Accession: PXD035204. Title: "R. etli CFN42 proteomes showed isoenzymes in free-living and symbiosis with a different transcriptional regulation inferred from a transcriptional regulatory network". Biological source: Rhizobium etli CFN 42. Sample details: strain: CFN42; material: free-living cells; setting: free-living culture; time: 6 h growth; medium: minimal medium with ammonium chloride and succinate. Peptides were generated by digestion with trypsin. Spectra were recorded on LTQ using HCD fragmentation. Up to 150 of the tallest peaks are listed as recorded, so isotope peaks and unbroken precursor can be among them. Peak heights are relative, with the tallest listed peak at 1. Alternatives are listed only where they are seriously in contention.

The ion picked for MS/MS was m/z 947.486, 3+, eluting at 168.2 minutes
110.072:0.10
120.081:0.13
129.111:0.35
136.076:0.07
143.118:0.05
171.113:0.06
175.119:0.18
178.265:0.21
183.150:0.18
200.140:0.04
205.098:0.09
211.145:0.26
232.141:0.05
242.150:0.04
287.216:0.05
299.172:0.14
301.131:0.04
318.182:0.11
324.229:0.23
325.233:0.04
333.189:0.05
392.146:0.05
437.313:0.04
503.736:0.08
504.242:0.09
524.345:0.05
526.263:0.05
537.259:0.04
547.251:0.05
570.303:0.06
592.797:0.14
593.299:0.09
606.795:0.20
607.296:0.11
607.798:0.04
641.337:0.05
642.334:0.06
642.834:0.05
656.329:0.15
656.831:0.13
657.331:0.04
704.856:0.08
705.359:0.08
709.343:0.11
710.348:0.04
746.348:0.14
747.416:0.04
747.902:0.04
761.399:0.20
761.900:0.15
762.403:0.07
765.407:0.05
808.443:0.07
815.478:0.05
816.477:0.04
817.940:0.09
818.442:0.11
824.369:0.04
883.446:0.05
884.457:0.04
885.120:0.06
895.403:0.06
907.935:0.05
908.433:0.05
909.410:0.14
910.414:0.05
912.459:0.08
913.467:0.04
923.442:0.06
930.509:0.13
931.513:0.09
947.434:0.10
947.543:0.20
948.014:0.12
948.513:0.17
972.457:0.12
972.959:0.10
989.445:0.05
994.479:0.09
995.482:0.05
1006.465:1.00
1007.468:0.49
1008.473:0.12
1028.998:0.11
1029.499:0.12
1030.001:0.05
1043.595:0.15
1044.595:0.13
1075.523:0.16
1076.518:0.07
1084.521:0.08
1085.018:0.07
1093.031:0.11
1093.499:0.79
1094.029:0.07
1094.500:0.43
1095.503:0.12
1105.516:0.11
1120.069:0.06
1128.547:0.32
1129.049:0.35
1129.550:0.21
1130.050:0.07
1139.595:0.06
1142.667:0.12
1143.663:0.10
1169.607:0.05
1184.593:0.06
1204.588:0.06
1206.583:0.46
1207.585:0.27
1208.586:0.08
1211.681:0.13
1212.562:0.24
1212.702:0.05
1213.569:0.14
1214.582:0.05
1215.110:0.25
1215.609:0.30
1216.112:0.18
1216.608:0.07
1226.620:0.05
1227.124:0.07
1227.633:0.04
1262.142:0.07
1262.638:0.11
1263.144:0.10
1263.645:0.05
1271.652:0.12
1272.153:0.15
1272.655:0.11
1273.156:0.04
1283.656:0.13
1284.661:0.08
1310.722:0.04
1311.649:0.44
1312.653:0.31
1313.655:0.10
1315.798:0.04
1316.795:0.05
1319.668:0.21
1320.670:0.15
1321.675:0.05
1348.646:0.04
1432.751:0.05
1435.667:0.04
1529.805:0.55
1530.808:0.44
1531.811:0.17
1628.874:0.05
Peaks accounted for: y1 = 175.119, y4 = 526.263, y6 = 746.348, y7 = 909.410, y8 = 1006.465, y8++ = 503.736, y9 = 1093.499, y9++ = 547.251, y10 = 1206.583, y11 = 1319.668, y12 = 1432.751, y13 = 1529.805, y13++ = 765.407, y14 = 1628.874, y21++ = 1226.620, y22++ = 1262.142, b2 = 205.098, b3 = 318.182, b5 = 504.242, b9 = 912.459, b10 = 1075.523, b11++ = 606.795, b12 = 1311.649, b12++ = 656.329, b13++ = 704.856, b14++ = 761.399, b15++ = 817.940, y8-NH3 = 989.445, a12 = 1283.656, int GI-CO = 143.118, int GI = 171.113, int PL-CO = 183.150, int PL = 211.145, int GIA = 242.150, int HY = 301.131, int PLL = 324.229, int PLLL = 437.313, int PLLLS = 524.345, int HYHV = 537.259, imm H = 110.072, imm F = 120.081, imm Y = 136.076, int PLL iso1 = 325.233, b11++ iso1 = 607.296, b11++ iso2 = 607.798, b12++ iso1 = 656.831, b12++ iso2 = 657.331, b13++ iso1 = 705.359, b14++ iso1 = 761.900, b14++ iso2 = 762.403, b15++ iso1 = 818.442, y7 iso1 = 910.414, b9 iso1 = 913.467, y8 iso1 = 1007.468, y8 iso2 = 1008.473, b10 iso1 = 1076.518, y9 iso1 = 1094.500, y9 iso2 = 1095.503, y10 iso1 = 1207.585, y10 iso2 = 1208.586, y21++ iso1 = 1227.124, y21++ iso2 = 1227.633, y22++ iso1 = 1262.638, y22++ iso2 = 1263.144, y22++ iso3 = 1263.645, a12 iso1 = 1284.661, b12 iso1 = 1312.653, b12 iso2 = 1313.655, y11 iso1 = 1320.670, y11 iso2 = 1321.675, y13 iso1 = 1530.808, y13 iso2 = 1531.811
Sequence: FGIADVTAHYHVPLLLSPYGYSTYR
Reliability: about even, 50%
Close rivals: FGIADVTAHYHVPLLISPYGYSTYR, about even, 50%
Mass alone cannot separate the I and L versions.